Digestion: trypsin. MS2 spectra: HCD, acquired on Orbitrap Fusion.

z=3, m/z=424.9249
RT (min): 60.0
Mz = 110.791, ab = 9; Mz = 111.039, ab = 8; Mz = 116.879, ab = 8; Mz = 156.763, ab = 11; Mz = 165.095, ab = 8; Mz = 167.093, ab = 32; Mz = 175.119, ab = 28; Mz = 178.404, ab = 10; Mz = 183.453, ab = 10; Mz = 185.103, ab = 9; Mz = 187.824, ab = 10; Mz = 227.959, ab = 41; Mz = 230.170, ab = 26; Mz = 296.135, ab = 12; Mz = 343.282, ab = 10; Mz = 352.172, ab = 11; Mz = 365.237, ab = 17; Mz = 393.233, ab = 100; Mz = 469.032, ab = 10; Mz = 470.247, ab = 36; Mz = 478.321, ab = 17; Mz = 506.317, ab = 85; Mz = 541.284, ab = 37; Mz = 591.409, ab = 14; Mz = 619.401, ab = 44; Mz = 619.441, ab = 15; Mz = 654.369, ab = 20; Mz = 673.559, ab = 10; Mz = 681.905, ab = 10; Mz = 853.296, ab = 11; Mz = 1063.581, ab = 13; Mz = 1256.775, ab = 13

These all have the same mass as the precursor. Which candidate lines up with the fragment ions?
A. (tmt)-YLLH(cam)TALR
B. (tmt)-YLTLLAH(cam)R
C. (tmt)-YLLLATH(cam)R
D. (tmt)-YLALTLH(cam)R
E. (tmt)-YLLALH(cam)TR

The answer is C. Compare the matched b and y ions: 5 for A, 4 for B, 8 for C, 4 for D and 6 for E.

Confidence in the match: 0.90
Fragment assignments: y1 at 175.119, y2^2+ at 185.103, intact tag at 230.170, internal TH(cam) at 296.135, y2-NH3 at 352.172, a1 at 365.237, b1 at 393.233, y3 at 470.247, a2 at 478.321, b2 at 506.317, y4 at 541.284, a3 at 591.409, b3 at 619.401, y5 at 654.369